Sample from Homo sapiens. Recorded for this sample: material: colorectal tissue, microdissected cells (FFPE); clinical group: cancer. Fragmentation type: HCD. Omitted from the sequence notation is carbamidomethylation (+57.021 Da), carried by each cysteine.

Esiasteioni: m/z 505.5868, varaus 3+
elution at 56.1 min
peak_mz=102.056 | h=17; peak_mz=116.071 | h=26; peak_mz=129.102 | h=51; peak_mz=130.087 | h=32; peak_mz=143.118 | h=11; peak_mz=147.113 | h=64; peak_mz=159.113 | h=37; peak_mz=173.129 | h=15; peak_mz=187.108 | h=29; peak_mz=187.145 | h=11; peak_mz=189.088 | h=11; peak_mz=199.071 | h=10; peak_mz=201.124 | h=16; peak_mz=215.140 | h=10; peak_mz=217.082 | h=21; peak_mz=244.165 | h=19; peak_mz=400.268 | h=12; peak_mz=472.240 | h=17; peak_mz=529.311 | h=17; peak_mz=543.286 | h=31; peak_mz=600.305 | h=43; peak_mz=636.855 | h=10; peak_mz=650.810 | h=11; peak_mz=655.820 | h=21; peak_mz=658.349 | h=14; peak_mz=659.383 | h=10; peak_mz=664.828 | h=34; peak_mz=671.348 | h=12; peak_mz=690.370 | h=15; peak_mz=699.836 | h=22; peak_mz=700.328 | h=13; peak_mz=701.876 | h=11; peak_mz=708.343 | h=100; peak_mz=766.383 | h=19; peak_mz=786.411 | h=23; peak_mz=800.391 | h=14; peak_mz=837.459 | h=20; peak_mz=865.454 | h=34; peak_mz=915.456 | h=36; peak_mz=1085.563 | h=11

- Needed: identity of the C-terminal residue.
  Proline, symbol P.

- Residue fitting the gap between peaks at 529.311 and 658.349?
  Measured gap 129.038 versus residue mass 129.043: a match to glutamate (E).

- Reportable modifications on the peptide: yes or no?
  No, nothing to report.

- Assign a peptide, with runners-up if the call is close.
  VSENGLEQEERKP
Probability correct: 99%

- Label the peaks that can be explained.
  102.056 is imm. E | 116.071 is y1 | 159.113 is a2 | 187.108 is b2 | 189.088 is int SE-CO | 199.071 is int SE-H2O | 217.082 is int SE | 244.165 is y2 | 400.268 is y3 | 529.311 is y4 | 543.286 is y9++ | 600.305 is b6 | 655.820 is y11-H2O++ | 658.349 is y5 | 664.828 is y11++ | 699.836 is y12-NH3++ | 708.343 is y12++ | 786.411 is y6 | 915.456 is y7 | 1085.563 is y9